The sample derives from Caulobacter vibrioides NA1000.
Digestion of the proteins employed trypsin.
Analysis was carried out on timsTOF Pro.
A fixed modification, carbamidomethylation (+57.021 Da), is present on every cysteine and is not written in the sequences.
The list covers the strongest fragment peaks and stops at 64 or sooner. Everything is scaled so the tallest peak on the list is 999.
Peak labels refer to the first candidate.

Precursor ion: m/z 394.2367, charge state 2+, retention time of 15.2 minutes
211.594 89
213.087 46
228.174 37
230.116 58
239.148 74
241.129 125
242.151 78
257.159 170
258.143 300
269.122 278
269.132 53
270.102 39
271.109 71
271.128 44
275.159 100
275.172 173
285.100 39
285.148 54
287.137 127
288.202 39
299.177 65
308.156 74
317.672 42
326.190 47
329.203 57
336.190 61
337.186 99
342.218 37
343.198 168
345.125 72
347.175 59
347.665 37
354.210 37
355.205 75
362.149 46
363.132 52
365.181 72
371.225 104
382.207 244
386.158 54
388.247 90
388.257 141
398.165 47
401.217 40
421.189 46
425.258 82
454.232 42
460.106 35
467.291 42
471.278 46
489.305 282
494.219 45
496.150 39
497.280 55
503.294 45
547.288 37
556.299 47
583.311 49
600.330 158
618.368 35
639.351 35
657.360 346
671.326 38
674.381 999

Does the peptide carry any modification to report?
No, none.

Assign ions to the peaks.
230.12 -> internal QT, 242.15 -> internal IQ, 258.14 -> y2-NH3, 275.17 -> y2, 287.14 -> internal GQT, 343.20 -> internal QTI, 382.21 -> b4-H2O, 388.26 -> y3, 489.31 -> y4, 657.36 -> y6-NH3, 674.38 -> y6

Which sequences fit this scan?
LGQTIQK, probability 95%

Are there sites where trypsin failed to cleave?
Zero missed sites.

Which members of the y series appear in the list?
y2, y3, y4 and y6.